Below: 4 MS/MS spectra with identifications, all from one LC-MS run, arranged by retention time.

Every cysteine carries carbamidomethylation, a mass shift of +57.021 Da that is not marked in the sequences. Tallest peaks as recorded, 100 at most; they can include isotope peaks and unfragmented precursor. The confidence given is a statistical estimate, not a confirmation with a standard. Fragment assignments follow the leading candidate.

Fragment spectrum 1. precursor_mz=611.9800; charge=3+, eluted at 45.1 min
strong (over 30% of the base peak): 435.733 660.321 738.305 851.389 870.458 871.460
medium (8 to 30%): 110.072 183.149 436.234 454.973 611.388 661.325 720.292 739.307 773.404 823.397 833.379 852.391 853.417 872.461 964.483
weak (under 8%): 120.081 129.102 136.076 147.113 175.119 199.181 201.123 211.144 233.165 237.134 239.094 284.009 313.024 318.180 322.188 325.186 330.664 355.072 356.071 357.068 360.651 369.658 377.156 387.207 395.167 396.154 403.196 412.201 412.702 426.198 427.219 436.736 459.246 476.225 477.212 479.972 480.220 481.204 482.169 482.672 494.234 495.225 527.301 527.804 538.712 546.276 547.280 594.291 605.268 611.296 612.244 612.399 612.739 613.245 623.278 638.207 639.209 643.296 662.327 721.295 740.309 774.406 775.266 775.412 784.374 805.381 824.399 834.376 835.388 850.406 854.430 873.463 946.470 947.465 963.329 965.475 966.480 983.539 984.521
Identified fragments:
| m/z | ion |
|---|---|
| 175.119 | y1+ |
| 322.188 | y2+ |
| 459.246 | y3+ |
| 546.276 | y4+ |
| 660.321 | y5+ |
| 330.664 | y5++ |
| 773.404 | y6+ |
| 387.207 | y6++ |
| 870.458 | y7+ |
| 435.733 | y7++ |
| 983.539 | y8+ |
| 395.167 | b3+ |
| 494.234 | b4+ |
| 623.278 | b5+ |
| 738.305 | b6+ |
| 369.658 | b6++ |
| 851.389 | b7+ |
| 426.198 | b7++ |
| 643.296 | y5-NH3+ |
| 427.219 | y7-NH3++ |
| 377.156 | b3-H2O+ |
| 476.225 | b4-H2O+ |
| 477.212 | b4-NH3+ |
| 605.268 | b5-H2O+ |
| 720.292 | b6-H2O+ |
| 360.651 | b6-H2O++ |
| 833.379 | b7-H2O+ |
| 946.470 | b8-H2O+ |
| 823.397 | a7+ |
| 183.149 | IP-CO internal |
| 211.144 | IP internal |
| 237.134 | HV internal |
| 325.186 | PIN internal |
| 481.204 | HVQ(+0.98)D internal |
| 110.072 | H immonium |
| 120.081 | F immonium |
| 436.234 | y7++ iso1 |
| 436.736 | y7++ iso2 |
| 547.280 | y4+ iso1 |
| 661.325 | y5+ iso1 |
| 662.327 | y5+ iso2 |
| 721.295 | b6-H2O+ iso1 |
| 739.307 | b6+ iso1 |
| 740.309 | b6+ iso2 |
| 774.406 | y6+ iso1 |
| 775.412 | y6+ iso2 |
| 824.399 | a7+ iso1 |
| 834.376 | b7-H2O+ iso1 |
| 852.391 | b7+ iso1 |
| 871.460 | y7+ iso1 |
| 872.461 | y7+ iso2 |
| 873.463 | y7+ iso3 |
| 947.465 | b8-H2O+ iso1 |
First choice: EQHVQ(+0.98)DIIPINSHFR, probability 99%

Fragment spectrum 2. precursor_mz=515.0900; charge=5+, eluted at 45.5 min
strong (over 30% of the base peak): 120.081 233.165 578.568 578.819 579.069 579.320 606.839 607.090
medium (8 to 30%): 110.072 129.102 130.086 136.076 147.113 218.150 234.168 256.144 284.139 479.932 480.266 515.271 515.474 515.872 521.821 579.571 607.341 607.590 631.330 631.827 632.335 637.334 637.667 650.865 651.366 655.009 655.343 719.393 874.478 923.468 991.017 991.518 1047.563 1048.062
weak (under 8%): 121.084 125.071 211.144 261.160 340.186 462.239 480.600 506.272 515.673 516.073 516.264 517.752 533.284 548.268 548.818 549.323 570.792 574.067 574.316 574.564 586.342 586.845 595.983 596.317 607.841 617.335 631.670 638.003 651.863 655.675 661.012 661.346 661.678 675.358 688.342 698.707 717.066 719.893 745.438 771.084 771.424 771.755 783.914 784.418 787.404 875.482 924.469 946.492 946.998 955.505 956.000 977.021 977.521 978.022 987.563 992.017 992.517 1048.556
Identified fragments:
| m/z | ion |
|---|---|
| 147.113 | y1+ |
| 218.150 | y2+ |
| 521.821 | y11++ |
| 586.342 | y12++ |
| 650.865 | y13++ |
| 719.393 | y14++ |
| 479.932 | y14+++ |
| 783.914 | y15++ |
| 771.084 | y21+++ |
| 261.160 | b2+ |
| 129.102 | y1-H2O+ |
| 130.086 | y1-NH3+ |
| 233.165 | a2+ |
| 533.284 | YNRV internal |
| 110.072 | H immonium |
| 120.081 | F immonium |
| 136.076 | Y immonium |
| 121.084 | F immonium iso1 |
| 234.168 | a2+ iso1 |
| 480.266 | y14+++ iso1 |
| 480.600 | y14+++ iso2 |
| 586.845 | y12++ iso1 |
| 651.366 | y13++ iso1 |
| 651.863 | y13++ iso2 |
| 719.893 | y14++ iso1 |
| 771.424 | y21+++ iso1 |
| 771.755 | y21+++ iso2 |
| 784.418 | y15++ iso1 |
First choice: FIYNRVVLEHEEVRAGAVSALAK, probability 90%

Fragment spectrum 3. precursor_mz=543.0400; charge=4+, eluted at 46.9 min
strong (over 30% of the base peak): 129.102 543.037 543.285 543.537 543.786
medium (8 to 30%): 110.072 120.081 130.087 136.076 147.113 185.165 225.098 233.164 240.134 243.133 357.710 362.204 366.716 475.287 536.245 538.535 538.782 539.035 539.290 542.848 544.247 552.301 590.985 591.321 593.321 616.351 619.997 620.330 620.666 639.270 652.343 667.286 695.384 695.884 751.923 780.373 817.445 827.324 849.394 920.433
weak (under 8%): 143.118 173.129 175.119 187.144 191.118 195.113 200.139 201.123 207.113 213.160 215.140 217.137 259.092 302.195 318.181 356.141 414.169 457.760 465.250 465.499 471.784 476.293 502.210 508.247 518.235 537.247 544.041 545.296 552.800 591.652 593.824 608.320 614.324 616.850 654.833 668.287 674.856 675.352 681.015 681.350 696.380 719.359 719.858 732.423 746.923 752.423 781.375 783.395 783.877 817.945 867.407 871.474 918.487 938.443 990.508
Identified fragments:
| m/z | ion |
|---|---|
| 147.113 | y1+ |
| 362.204 | y3+ |
| 475.287 | y4+ |
| 302.195 | y5++ |
| 732.423 | y6+ |
| 366.716 | y6++ |
| 990.508 | y8+ |
| 552.301 | y9++ |
| 616.351 | y10++ |
| 695.384 | y12++ |
| 751.923 | y13++ |
| 817.445 | y14++ |
| 545.296 | y14+++ |
| 590.985 | y15+++ |
| 619.997 | y16+++ |
| 465.250 | y16++++ |
| 536.245 | b5+ |
| 667.286 | b6+ |
| 780.373 | b7+ |
| 867.407 | b8+ |
| 938.443 | b9+ |
| 654.833 | b12++ |
| 719.359 | b13++ |
| 783.877 | b14++ |
| 129.102 | y1-H2O+ |
| 130.087 | y1-NH3+ |
| 357.710 | y6-H2O++ |
| 518.235 | b5-H2O+ |
| 849.394 | b8-H2O+ |
| 920.433 | b9-H2O+ |
| 538.535 | parent-H2O++++ |
| 538.782 | parent-NH3++++ |
| 543.037 | parent++++ |
| 173.129 | SL-CO internal |
| 200.139 | AK internal |
| 201.123 | SL internal |
| 215.140 | LE-CO internal |
| 225.098 | SH internal |
| 243.133 | LE internal |
| 259.092 | EE internal |
| 356.141 | SHM internal |
| 110.072 | H immonium |
| 465.499 | y16++++ iso1 |
| 476.293 | y4+ iso1 |
| 537.247 | b5+ iso1 |
| 539.035 | parent-NH3++++ iso1 |
| 539.290 | parent-NH3++++ iso2 |
| 543.285 | parent++++ iso1 |
| 543.537 | parent++++ iso2 |
| 543.786 | parent++++ iso3 |
| 552.800 | y9++ iso1 |
| 591.321 | y15+++ iso1 |
| 591.652 | y15+++ iso2 |
| 616.850 | y10++ iso1 |
| 620.330 | y16+++ iso1 |
| 620.666 | y16+++ iso2 |
| 668.287 | b6+ iso1 |
| 695.884 | y12++ iso1 |
| 696.380 | y12++ iso2 |
| 719.858 | b13++ iso1 |
| 752.423 | y13++ iso1 |
| 781.375 | b7+ iso1 |
| 817.945 | y14++ iso1 |
First choice: (-17.03)-QSLSHMLSAKLEEEKLSQK, probability 90%

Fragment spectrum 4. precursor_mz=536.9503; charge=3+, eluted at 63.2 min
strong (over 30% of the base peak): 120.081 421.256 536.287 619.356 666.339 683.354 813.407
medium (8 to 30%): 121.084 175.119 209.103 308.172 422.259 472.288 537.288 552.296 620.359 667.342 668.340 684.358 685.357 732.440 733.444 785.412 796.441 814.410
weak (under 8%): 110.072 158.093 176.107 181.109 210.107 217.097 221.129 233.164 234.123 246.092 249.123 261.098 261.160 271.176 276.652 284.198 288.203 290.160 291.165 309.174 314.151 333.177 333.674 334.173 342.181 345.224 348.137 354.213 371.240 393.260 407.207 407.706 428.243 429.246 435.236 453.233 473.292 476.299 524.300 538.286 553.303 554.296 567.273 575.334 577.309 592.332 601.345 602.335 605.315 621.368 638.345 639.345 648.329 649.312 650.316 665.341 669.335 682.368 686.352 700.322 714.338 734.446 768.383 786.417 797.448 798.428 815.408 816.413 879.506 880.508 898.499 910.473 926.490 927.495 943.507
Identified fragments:
| m/z | ion |
|---|---|
| 175.119 | y1+ |
| 288.203 | y2+ |
| 435.236 | y3+ |
| 683.354 | y5+ |
| 342.181 | y5++ |
| 796.441 | y6+ |
| 943.507 | y7+ |
| 209.103 | b2+ |
| 308.172 | b3+ |
| 421.256 | b4+ |
| 552.296 | b5+ |
| 276.652 | b5++ |
| 666.339 | b6+ |
| 333.674 | b6++ |
| 813.407 | b7+ |
| 407.207 | b7++ |
| 926.490 | b8+ |
| 158.093 | y1-NH3+ |
| 271.176 | y2-NH3+ |
| 371.240 | y3-CH4SO+ |
| 472.288 | y4-CH4SO+ |
| 619.356 | y5-CH4SO+ |
| 665.341 | y5-H2O+ |
| 333.177 | y5-H2O++ |
| 732.440 | y6-CH4SO+ |
| 879.506 | y7-CH4SO+ |
| 290.160 | b3-H2O+ |
| 648.329 | b6-H2O+ |
| 649.312 | b6-NH3+ |
| 181.109 | a2+ |
| 393.260 | a4+ |
| 524.300 | a5+ |
| 638.345 | a6+ |
| 785.412 | a7+ |
| 898.499 | a8+ |
| 221.129 | FT-CO internal |
| 233.164 | FL-CO internal |
| 246.092 | MN internal |
| 249.123 | FT internal |
| 261.160 | FL internal |
| 284.198 | AVL internal |
| 110.072 | H immonium |
| 120.081 | F immonium |
| 121.084 | F immonium iso1 |
| 210.107 | b2+ iso1 |
| 291.165 | b3-H2O+ iso1 |
| 309.174 | b3+ iso1 |
| 334.173 | b6++ iso1 |
| 407.706 | b7++ iso1 |
| 422.259 | b4+ iso1 |
| 473.292 | y4-CH4SO+ iso1 |
| 553.303 | b5+ iso1 |
| 620.359 | y5-CH4SO+ iso1 |
| 639.345 | a6+ iso1 |
| 650.316 | b6-NH3+ iso1 |
| 667.342 | b6+ iso1 |
| 668.340 | b6+ iso2 |
| 684.358 | y5+ iso1 |
| 685.357 | y5+ iso2 |
| 733.444 | y6-CH4SO+ iso1 |
| 734.446 | y6-CH4SO+ iso2 |
| 786.417 | a7+ iso1 |
| 797.448 | y6+ iso1 |
| 814.410 | b7+ iso1 |
| 815.408 | b7+ iso2 |
| 816.413 | b7+ iso3 |
| 880.508 | y7-CH4SO+ iso1 |
| 927.495 | b8+ iso1 |
First choice: HAVLMNFLFTM(+15.99)LR, probability 99%

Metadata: Organism: Homo sapiens. Proteins were digested with trypsin. Fragmentation method: HCD.